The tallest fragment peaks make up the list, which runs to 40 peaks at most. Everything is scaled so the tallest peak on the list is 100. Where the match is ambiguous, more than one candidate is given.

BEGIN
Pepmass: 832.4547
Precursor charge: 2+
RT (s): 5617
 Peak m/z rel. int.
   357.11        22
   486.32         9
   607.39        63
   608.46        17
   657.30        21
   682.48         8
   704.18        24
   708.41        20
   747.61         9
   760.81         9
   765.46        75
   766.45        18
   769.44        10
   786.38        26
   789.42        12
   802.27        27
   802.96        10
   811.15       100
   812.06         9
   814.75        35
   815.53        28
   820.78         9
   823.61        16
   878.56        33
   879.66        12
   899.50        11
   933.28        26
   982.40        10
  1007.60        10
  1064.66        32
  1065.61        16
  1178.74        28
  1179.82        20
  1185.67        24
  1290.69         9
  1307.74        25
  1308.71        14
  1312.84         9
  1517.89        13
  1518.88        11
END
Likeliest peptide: [Carbamyl]-TIVENGEIGTPHLLK
Confidence in the match: probable
Other contenders: nothing close
PTMs: carbamylation on the N-terminus | Error: +0.5 ppm | Backbone bonds with an ion: 10 of 14 | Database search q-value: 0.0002 | From protein: Uncharacterized oxidoreductase YrbE (yrbE, O05389) | Location: 137-151 | Measured neutral mass: 1662.895 Da
Interpreted peaks:
mz,ion
357.11,b3
486.32,b4
607.39,y5
608.46,y5 isotope
657.30,b6
704.18,y13(2+)
708.41,y6
765.46,y7
766.45,y7 isotope
769.44,b7-NH3
786.38,b7
823.61,prec-H2O(2+)
878.56,y8
879.66,y8 isotope
899.50,b8
1007.60,y9
1064.66,y10
1065.61,y10 isotope
1178.74,y11
1179.82,y11 isotope
1290.69,y12-NH3
1307.74,y12
1308.71,y12 isotope
1517.89,b14
1518.88,b14 isotope

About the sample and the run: Derived from Bacillus subtilis subsp. subtilis str. 168. Conditions of this sample: strain: 168 trp+; material: cells; extract: Lys-C digest; method: LTQ Orbitrap Elite, CID. Ions fragmented via CID. Fragments were measured at unit resolution, so match them within 0.5 m/z.